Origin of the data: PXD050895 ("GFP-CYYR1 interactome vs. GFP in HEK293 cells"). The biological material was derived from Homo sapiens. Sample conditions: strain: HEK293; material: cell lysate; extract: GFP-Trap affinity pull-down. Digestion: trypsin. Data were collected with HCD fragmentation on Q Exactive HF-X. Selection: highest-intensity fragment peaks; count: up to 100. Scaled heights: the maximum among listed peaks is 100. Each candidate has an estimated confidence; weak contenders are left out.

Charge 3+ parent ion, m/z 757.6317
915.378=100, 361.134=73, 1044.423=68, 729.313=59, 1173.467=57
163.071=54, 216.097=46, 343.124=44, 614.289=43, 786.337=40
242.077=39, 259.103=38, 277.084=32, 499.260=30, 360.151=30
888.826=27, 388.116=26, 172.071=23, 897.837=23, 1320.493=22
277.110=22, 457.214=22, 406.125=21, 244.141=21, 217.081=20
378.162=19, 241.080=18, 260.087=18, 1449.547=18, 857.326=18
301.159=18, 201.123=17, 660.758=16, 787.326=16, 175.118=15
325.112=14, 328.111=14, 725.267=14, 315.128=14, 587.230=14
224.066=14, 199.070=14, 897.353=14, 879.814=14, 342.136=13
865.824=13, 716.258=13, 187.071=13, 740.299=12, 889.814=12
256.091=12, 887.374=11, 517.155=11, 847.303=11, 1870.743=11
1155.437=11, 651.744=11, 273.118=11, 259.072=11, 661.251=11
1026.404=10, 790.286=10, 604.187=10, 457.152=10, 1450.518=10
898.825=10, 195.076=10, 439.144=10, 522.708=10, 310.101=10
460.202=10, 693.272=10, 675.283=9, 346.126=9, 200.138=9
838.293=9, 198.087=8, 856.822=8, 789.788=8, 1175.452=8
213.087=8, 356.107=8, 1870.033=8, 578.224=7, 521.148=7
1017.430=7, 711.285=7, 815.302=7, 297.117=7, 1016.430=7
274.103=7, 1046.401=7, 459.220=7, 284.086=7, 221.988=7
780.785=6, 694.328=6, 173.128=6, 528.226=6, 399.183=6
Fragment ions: 163.071 [y2 +GS], 277.110 [y3 +N], 378.162 [y4 +T], 244.141 [b2 +RS], 301.159 [b3 +G], 499.260 [b5 +PT], 614.289 [b6 +D], 729.313 [b7 +D], 786.337 [b8 +G], 915.378 [b9 +E], 1044.423 [b10 +E], 522.708 [b10++], 1173.467 [b11 +E], 587.230 [b11++], 1320.493 [b12 +M[Oxidation]], 660.758 [b12++], 1449.547 [b13 +E], 725.267 [b13++], 789.788 [b14++ +E], 847.303 [b15++ +D], 897.837 [b16++ +T], 259.103 [y3-H2O], 260.087 [y3-NH3], 360.151 [y4-H2O], 361.134 [y4-NH3], 459.220 [y5-H2O], 460.202 [y5-NH3], 675.283 [y7-H2O], 897.353 [b9-H2O], 1026.404 [b10-H2O], 1155.437 [b11-H2O], 578.224 [b11-H2O++], 651.744 [b12-H2O++], 716.258 [b13-H2O++], 780.785 [b14-H2O++], 838.293 [b15-H2O++], 888.826 [b16-H2O++], 1046.401 [b19-NH3++], 1016.430 [a10], 172.071 [NG internal], 173.128 [TV-CO internal], 187.071 [GE internal], 198.087 [TN-H2O internal], 199.070 [TD-H2O internal], 201.123 [TV internal], 216.097 [TN internal], 217.081 [TD internal], 259.072 [EM[Oxidation]-H2O internal], 273.118 [TNG internal], 277.084 [EM[Oxidation] internal], 328.111 [EDT-H2O internal], 346.126 [EDT internal], 388.116 [EEM[Oxidation]-H2O internal], 406.125 [EEM[Oxidation] internal], 790.286 [b14++ isotope], 1017.430 [a10 isotope]
Sequence: RSGPTDDGEEEM[Oxidation]EEDTVTNGS
Certainty: near certain, 99%
Mods: oxidation on M12; Theoretical neutral mass: 2269.8765 Da; Intensity explained: 70%; Taxon: Homo sapiens